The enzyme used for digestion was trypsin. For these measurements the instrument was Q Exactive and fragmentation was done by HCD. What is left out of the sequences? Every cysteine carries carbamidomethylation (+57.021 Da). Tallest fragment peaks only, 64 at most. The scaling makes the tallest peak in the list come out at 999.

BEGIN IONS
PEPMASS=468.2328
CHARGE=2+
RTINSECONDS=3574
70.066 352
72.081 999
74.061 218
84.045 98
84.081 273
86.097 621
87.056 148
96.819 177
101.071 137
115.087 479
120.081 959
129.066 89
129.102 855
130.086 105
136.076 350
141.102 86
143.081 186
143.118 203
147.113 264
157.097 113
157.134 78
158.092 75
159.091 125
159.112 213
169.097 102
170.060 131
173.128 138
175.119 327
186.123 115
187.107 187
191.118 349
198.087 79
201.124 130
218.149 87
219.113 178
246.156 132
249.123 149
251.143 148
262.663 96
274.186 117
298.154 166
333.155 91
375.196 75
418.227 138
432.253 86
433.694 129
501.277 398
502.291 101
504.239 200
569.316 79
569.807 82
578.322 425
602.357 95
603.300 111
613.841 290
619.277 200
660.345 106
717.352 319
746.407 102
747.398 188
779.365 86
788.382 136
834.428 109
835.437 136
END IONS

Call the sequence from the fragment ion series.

With a charge of 2+, the precursor at m/z 468.2328 amounts to 934.451 Da as a neutral molecule.

Start at 19.018 (water plus a proton) and follow the y series from the C-terminus:
y1 175.119: +156.101 = R
y2 246.156: +71.037 = A
y3 375.196: +129.040 = E
y4 504.239: +129.043 = E
y6 717.352: +213.113 = a gap, perhaps G + R, or N + V
y7 788.382: +71.030 = A
Beyond the last y ion, up to the whole peptide (MH+): 147.08 = F

In the b series, reading runs from the N-terminus and begins at a proton (1.007):
b2 219.113: +218.106 = a gap, perhaps A + F
b3 333.155: +114.042 = N

Across the two ladders, b 333.155 to the complement of y 504.239: 99.07 = V

With a calculated mass of 934.451 Da, FANVEEAR is the matched peptide.

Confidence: 99%
Fragment ions:
| m/z | ion |
|---|---|
| 175.12 | y1 |
| 246.16 | y2 |
| 375.20 | y3 |
| 504.24 | y4 |
| 717.35 | y6 |
| 788.38 | y7 |
| 219.11 | b2 |
| 333.16 | b3 |
| 158.09 | y1-NH3 |
| 191.12 | a2 |
| 72.08 | imm(V) |
| 84.05 | imm(E-H2O) |
| 87.06 | imm(N) |
| 120.08 | imm(F) |